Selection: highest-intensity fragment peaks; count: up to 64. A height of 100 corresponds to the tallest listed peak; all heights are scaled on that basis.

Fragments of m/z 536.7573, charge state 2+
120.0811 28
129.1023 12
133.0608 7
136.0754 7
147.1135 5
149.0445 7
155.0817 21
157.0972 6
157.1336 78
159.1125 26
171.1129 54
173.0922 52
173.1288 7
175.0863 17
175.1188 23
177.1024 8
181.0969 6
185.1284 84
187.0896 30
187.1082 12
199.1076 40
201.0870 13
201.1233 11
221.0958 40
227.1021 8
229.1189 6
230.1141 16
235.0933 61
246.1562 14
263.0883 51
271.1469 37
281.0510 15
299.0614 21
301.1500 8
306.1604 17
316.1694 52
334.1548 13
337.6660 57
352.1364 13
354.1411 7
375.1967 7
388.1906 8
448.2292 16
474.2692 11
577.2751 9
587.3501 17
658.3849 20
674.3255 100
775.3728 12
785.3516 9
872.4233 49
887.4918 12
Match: AEPTPESWR
Estimated confidence: almost certain
Modified residues: none; Monoisotopic mass: 1071.4985 Da; Error: +1.4 ppm; Share of listed intensity explained: 27%; Bonds covered: 6 of 8; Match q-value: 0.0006; Taxon: Mus musculus; Neutral mass: 1071.500 Da; Residues whose order the peaks leave open: A1-E2, S7-W8
Peak labels:
674.3255 y5
337.6660 y5++
173.0922 a2
872.4233 y7
175.1188 y1
448.2292 y3
201.0870 b2
775.3728 y6
577.2751 y4
388.1906 y6++

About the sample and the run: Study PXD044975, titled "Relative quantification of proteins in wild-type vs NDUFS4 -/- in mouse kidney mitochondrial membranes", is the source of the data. Species of origin: Mus musculus. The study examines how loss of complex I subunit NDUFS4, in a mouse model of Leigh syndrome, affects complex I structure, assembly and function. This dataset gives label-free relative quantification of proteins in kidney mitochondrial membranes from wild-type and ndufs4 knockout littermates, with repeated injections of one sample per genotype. Recorded for this sample: material: kidney mitochondrial membranes; genotype: Ndufs4 knockout (-/-); health: Leigh syndrome model; time: age 4-5 weeks. Cleavage enzyme: trypsin. The mass spectrometer used was Q Exactive HF, with HCD as the fragmentation method.